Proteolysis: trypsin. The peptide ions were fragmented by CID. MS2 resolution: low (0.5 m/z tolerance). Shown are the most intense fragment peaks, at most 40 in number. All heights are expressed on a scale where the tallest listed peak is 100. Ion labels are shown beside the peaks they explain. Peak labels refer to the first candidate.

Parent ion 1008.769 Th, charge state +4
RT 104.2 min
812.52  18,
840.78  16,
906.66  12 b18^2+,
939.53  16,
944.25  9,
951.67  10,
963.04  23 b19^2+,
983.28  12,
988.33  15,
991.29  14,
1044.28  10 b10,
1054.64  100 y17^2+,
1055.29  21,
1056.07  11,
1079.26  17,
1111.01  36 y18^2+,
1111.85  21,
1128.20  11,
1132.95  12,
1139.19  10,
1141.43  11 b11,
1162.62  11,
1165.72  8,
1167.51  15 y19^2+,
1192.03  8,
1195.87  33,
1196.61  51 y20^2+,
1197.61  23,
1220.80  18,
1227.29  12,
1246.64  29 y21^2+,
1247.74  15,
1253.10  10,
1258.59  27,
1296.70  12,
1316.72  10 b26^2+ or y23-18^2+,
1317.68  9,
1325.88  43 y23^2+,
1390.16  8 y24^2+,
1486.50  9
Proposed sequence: LQIAACSNQDPLQGTTGLIPLLGIDVWEHAYYLQYK (confidence 90%)
Modifications: none; Calculated mass: 4031.0503 Da; Share of listed intensity explained: 46%; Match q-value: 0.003; Neutral mass: 4031.047 Da; Order not fixed by the main ion series: L1-D10, G14-T15, P20-K36